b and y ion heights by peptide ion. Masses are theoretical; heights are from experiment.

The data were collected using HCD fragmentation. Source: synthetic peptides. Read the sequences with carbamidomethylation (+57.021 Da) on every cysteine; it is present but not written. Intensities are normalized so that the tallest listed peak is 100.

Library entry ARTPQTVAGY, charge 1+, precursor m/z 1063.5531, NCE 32
(228.146, 42) = b2
(329.193, 100) = b3
(554.305, 28) = b5
(638.314, 29) = y6
(655.352, 28) = b6
(735.367, 76) = y7
(754.421, 25) = b7
(836.415, 21) = y8
(882.479, 26) = b9

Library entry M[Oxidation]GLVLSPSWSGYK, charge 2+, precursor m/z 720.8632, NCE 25
(147.113, 12) = y1
(205.064, 26) = b2
(318.148, 85) = b3
(417.217, 38) = b4
(530.301, 13) = b5
(824.394, 48) = y7
(911.426, 84) = y8
(1024.510, 100) = y9
(1123.578, 79) = y10
(1236.662, 6) = y11

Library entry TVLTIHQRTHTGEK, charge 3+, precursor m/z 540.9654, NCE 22
(147.113, 1) = y1
(201.123, 20) = b2
(314.207, 2) = b3
(415.255, 1) = b4
(478.749, 2) = y8²⁺
(547.279, 5) = y9²⁺
(603.821, 4) = y10²⁺
(654.344, 19) = y11²⁺
(665.398, 1) = b6
(710.886, 100) = y12²⁺
(737.892, 3) = b13²⁺
(760.421, 2) = y13²⁺

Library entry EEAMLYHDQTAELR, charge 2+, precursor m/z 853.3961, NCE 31
(175.119, 20) = y1
(259.092, 28) = b2
(288.203, 49) = y2
(330.130, 84) = b3
(417.246, 6) = y3
(461.170, 27) = b4
(485.241, 39) = y8²⁺
(488.283, 10) = y4
(566.773, 24) = y9²⁺
(574.254, 10) = b5
(589.330, 14) = y5
(623.315, 18) = y10²⁺
(645.277, 1) = b11²⁺
(688.835, 14) = y11²⁺
(717.389, 47) = y6
(724.354, 21) = y12²⁺
(737.317, 3) = b6
(788.875, 4) = y13²⁺
(832.416, 70) = y7
(874.376, 4) = b7
(969.475, 100) = y8
(989.403, 6) = b8
(1117.462, 2) = b9
(1132.538, 89) = y9
(1218.510, 1) = b10
(1245.622, 32) = y10
(1289.547, 2) = b11
(1376.663, 9) = y11
(1418.589, 4) = b12
(1447.700, 6) = y12
(1531.673, 1) = b13

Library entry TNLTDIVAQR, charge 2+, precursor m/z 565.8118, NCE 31
(175.119, 27) = y1
(216.098, 100) = b2
(303.178, 6) = y2
(329.182, 29) = b3
(374.215, 25) = y3
(430.230, 5) = b4
(473.283, 33) = y4
(545.257, 6) = b5
(586.367, 30) = y5
(701.394, 69) = y6
(802.442, 83) = y7
(915.526, 46) = y8

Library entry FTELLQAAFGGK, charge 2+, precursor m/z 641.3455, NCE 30
(147.113, 15) = y1
(204.134, 10) = y2
(249.123, 49) = b2
(261.156, 34) = y3
(378.166, 45) = b3
(396.224, 8) = y8²⁺
(408.224, 37) = y4
(479.261, 25) = y5
(491.250, 27) = b4
(550.298, 59) = y6
(678.357, 81) = y7
(791.441, 100) = y8
(904.525, 78) = y9
(1033.568, 72) = y10
(1134.615, 16) = y11

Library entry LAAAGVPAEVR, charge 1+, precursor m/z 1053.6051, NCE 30
(175.119, 56) = y1
(274.187, 100) = y2
(384.224, 18) = b5
(483.293, 20) = b6
(571.320, 32) = y5
(780.425, 7) = b9
(798.447, 6) = y8